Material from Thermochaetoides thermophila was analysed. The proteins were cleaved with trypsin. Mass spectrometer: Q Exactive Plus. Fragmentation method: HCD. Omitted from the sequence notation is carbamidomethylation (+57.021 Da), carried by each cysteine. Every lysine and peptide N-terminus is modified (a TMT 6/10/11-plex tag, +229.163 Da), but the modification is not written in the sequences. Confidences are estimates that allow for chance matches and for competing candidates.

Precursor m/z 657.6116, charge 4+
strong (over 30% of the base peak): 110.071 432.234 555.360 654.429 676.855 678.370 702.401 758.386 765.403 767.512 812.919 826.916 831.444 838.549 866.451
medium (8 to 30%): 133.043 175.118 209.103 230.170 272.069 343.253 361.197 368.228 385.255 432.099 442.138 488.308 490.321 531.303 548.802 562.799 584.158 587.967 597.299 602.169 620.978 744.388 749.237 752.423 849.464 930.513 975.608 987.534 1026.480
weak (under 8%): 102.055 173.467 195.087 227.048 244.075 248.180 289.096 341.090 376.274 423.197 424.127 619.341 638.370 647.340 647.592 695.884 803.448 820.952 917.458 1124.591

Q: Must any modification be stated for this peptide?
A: No.

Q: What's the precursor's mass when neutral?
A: 2626.417 Da. Working: subtract the proton mass 1.00728 from the m/z, then multiply by 4.

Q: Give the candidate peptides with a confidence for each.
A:
1. IFPDEVGHIDYHHALVGLPLR, high

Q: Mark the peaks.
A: imm. E at 102.06, imm. H at 110.07, y1 at 175.12, int. GH at 195.09, int. HA at 209.10, cleaved tag at 230.17, b1 at 343.25, y3-NH3 at 368.23, y3 at 385.26, int. EVGH at 423.20, y9²⁺ at 488.31, b2 at 490.32, y5 at 555.36, b8²⁺ at 562.80, b13³⁺ at 597.30, b9²⁺ at 619.34, b14³⁺ at 620.98, y11²⁺ at 638.37, y6 at 654.43, b10²⁺ at 676.86, y12²⁺ at 695.88, b4 at 702.40, y13²⁺ at 752.42, b11²⁺ at 758.39, y7 at 767.51, a5 at 803.45, y14²⁺ at 820.95, b12²⁺ at 826.92, b5 at 831.44, y8 at 838.55, y15²⁺ at 849.46, b6 at 930.51, y9 at 975.61, b7 at 987.53, b8 at 1124.59

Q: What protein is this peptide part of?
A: ER membrane protein complex subunit 1 (CTHT_0014680, G0S1S9, Chaetomium thermophilum), residues 572 to 592.

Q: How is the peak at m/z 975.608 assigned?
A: Peak m/z 975.608 -> y9: the last 9 residues (HALVGLPLR), charge 1+.

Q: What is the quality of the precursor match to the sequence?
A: Using the theoretical m/z of 657.6128, one obtains an error of -1.9 ppm.

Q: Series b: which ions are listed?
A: b1, b2, b4, b5, b6, b7, b8, b9, b10, b11, b12, b13 and b14.